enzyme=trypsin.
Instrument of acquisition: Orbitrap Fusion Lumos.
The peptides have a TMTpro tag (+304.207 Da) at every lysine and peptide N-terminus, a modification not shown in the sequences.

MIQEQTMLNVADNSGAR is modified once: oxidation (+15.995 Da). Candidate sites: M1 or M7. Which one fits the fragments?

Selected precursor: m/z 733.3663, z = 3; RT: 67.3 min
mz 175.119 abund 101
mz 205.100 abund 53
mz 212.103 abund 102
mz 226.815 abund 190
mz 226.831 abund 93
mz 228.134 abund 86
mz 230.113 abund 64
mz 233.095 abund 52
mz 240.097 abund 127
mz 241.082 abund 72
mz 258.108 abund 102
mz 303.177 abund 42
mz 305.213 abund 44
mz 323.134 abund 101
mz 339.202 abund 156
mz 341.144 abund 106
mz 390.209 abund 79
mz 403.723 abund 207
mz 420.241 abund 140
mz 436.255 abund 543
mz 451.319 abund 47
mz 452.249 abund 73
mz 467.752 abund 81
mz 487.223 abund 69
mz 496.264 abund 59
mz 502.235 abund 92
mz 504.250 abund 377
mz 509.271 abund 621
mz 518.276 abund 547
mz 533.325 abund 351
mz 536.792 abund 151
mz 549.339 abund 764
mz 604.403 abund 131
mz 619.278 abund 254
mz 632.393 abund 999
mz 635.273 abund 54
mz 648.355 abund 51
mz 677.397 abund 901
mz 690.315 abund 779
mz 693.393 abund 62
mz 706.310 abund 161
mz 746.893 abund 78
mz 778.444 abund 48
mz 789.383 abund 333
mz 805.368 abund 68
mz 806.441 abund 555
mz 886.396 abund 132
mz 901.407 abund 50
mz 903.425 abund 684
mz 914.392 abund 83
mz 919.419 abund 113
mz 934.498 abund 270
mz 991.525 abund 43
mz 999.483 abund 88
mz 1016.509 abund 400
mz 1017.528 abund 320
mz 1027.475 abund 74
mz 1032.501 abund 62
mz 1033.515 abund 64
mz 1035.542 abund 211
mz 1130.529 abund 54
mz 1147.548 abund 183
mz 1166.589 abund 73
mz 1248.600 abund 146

Agreement with b(2) at 549.339, b(3) at 677.397 and b(4) at 806.441 is found for M7 but not for M1. The modified residue is M7: MIQEQTM[Oxidation]LNVADNSGAR.

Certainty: 0.99
Marked peaks:
| m/z | ion |
|---|---|
| 175.119 | y(1) |
| 303.177 | y(3) |
| 390.209 | y(4) |
| 504.250 | y(5) |
| 619.278 | y(6) |
| 690.315 | y(7) |
| 789.383 | y(8) |
| 903.425 | y(9) |
| 1016.509 | y(10) |
| 436.255 | b(1) |
| 549.339 | b(2) |
| 677.397 | b(3) |
| 806.441 | b(4) |
| 934.498 | b(5) |
| 1035.542 | b(6) |
| 487.223 | y(5)-NH3 |
| 886.396 | y(9)-NH3 |
| 999.483 | y(10)-NH3 |
| 1017.528 | b(6)-H2O |
| 778.444 | a(4) |
| 212.103 | internal QT-H2O |
| 228.134 | internal LN |
| 230.113 | internal QT |
| 240.097 | internal QE-H2O |
| 258.108 | internal QE |
| 305.213 | whole tag |